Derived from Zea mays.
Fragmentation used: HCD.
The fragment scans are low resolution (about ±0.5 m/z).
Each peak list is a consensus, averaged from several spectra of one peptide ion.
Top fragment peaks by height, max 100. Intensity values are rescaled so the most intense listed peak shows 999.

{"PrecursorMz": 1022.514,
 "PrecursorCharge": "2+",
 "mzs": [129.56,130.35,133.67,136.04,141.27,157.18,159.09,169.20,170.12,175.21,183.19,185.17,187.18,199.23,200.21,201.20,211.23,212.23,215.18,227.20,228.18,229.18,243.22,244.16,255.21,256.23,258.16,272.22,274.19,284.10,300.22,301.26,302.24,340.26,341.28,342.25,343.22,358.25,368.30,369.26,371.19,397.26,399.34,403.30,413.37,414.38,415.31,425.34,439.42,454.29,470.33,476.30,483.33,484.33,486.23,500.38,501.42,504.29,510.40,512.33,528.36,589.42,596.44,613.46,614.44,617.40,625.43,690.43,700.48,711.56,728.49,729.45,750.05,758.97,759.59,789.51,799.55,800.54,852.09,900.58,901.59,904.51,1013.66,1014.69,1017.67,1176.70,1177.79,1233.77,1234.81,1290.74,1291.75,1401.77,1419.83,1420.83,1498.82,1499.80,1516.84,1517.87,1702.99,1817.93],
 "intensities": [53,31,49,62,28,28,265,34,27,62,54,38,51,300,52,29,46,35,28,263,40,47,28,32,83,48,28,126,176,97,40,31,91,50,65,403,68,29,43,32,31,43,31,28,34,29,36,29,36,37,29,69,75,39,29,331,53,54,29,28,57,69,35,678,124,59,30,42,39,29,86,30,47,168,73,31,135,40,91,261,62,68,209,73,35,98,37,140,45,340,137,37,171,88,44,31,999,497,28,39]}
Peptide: LIDWPEGGYLTADLPMPR [99%]
Calculated mass: 2043.0135 Da
Intensity explained: 70%
Bonds covered: 15 of 17
Order taken from the database: Y9-L10
Fragment annotation: 157.18 = y1-H2O, 159.09 = imm(W), 175.21 = y1, 199.23 = a2, 227.20 = b2, 255.21 = y2-NH3, 272.22 = y2, 342.25 = b3, 403.30 = y3, 483.33 = y4-NH3, 500.38 = y4, 501.42 = y4 isotope, 510.40 = b4-H2O, 528.36 = b4, 596.44 = y5-NH3, 613.46 = y5, 614.44 = y5 isotope, 617.40 = y11++, 625.43 = b5, 728.49 = y6, 729.45 = y6 isotope, 758.97 = y14++, 799.55 = y7, 800.54 = y7 isotope, 852.09 = y15++, 900.58 = y8, 901.59 = y8 isotope, 1176.70 = y10, 1177.79 = y10 isotope, 1233.77 = y11, 1234.81 = y11 isotope, 1290.74 = y12, 1291.75 = y12 isotope, 1401.77 = y13-H2O, 1419.83 = y13, 1420.83 = y13 isotope, 1498.82 = y14-H2O, 1516.84 = y14, 1517.87 = y14 isotope, 1702.99 = y15, 1817.93 = y16